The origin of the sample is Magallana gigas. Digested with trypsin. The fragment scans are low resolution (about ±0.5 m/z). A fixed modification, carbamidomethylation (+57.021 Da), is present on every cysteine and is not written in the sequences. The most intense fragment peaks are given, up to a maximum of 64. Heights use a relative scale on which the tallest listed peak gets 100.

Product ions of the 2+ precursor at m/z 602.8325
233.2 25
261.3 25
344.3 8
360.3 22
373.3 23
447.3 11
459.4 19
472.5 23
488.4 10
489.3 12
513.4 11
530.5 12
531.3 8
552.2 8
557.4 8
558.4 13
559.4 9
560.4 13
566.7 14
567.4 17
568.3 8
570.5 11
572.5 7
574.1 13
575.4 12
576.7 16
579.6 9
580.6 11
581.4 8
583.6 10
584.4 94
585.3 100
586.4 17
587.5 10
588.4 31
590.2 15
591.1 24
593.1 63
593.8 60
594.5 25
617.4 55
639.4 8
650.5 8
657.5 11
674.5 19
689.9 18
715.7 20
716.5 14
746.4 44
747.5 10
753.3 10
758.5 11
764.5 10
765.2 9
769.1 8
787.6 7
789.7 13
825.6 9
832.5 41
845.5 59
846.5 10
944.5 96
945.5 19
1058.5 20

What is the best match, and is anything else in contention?
- FIVVEGLDAGGK | very high

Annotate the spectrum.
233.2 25 a2
261.3 25 y3 or b2
344.3 8 unknown
360.3 22 b3
373.3 23 unknown
447.3 11 y5
459.4 19 b4
472.5 23 unknown
488.4 10 unknown
489.3 12 unknown
513.4 11 unknown
530.5 12 unknown
531.3 8 unknown
552.2 8 unknown
557.4 8 unknown
558.4 13 unknown
559.4 9 unknown
560.4 13 y6
566.7 14 unknown
567.4 17 unknown
568.3 8 unknown
570.5 11 b5-H2O
572.5 7 unknown
574.1 13 unknown
575.4 12 unknown
576.7 16 unknown
579.6 9 unknown
580.6 11 unknown
581.4 8 unknown
583.6 10 unknown
584.4 94 unknown
585.3 100 unknown
586.4 17 unknown
587.5 10 unknown
588.4 31 b5
590.2 15 unknown
591.1 24 unknown
593.1 63 unknown
593.8 60 prec-H2O 2+
594.5 25 unknown
617.4 55 y7
639.4 8 unknown
650.5 8 unknown
657.5 11 unknown
674.5 19 unknown
689.9 18 unknown
715.7 20 unknown
716.5 14 unknown
746.4 44 y8
747.5 10 y8 13C
753.3 10 unknown
758.5 11 b7
764.5 10 unknown
765.2 9 unknown
769.1 8 unknown
787.6 7 unknown
789.7 13 unknown
825.6 9 unknown
832.5 41 unknown
845.5 59 y9
846.5 10 y9 13C
944.5 96 y10
945.5 19 y10 13C
1058.5 20 b11